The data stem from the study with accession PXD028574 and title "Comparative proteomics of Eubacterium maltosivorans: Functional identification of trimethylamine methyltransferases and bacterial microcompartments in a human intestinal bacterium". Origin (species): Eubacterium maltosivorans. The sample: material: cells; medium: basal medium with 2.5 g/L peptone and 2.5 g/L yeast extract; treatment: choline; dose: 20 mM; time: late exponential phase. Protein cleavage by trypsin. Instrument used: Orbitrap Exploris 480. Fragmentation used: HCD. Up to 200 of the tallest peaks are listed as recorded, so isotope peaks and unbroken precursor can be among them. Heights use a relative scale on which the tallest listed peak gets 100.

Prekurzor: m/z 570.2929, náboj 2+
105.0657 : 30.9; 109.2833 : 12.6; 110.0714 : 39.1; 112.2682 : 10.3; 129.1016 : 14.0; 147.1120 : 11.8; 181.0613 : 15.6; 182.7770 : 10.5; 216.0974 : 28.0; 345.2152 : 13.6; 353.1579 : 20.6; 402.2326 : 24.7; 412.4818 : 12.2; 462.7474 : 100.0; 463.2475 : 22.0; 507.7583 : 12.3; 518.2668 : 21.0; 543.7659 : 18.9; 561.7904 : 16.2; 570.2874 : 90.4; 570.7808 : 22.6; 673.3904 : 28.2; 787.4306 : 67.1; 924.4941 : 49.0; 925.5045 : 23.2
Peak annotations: 147.1120 -> y1 +K; 345.2152 -> y3 +PT; 402.2326 -> y4 +G; 673.3904 -> y7 +SAL; 787.4306 -> y8 +N; 924.4941 -> y9 +H; 462.7474 -> y9(2+); 216.0974 -> b2 +SQ; 353.1579 -> b3 +H; 129.1016 -> y1-18; 518.2668 -> y10-17(2+); 561.7904 -> p-17(2+); 110.0714 -> Imm-H; 463.2475 -> y9(2+) isotope; 925.5045 -> y9 isotope
Proposed peptide: SQHNSALGPTK (confidence 0.99)
Modifications: none; Matched intensity: 67%; Backbone bonds with an ion: 6 of 10; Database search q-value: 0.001; Protein: Glutamate dehydrogenase (CPZ25_017985, A0A4P9CEG8); Location: 59-69; Measured neutral mass: 1138.571 Da